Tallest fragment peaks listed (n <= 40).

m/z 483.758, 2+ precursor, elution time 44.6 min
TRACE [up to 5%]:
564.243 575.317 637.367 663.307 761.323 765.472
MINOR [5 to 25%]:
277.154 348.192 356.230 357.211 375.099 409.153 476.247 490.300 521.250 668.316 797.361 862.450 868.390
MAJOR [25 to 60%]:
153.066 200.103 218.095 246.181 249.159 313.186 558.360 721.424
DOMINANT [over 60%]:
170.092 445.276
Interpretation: NMYIAQVK
Est. probability: 99%
Formula: C43H71N11O12S; Monoisotopic mass: 965.5004 Da; Intensity explained: 65%; Backbone bonds with an ion: 4 of 7; Observed mass: 965.501 Da; Termini: one end was not made by the enzyme; Residues the ladder does not order: N1-M2, A5-Q6, V7-K8
Fragment annotation: y4 (445.276) | a2 (218.095) | y5 (558.360) | y6 (721.424) | y2 (246.181) | internal AQ (200.103) | internal YI-CO (249.159) | internal IAQ (313.186) | internal YI (277.154) | y3-NH3 (357.211) | b3 (409.153) | internal YIA (348.192) | y3-H2O (356.230) | internal YIAQ (476.247)

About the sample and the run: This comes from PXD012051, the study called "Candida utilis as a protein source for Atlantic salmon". Organism(s): Salmo salar. Sample conditions: material: blood plasma. Digestion protease: trypsin. Acquisition instrument: Q Exactive.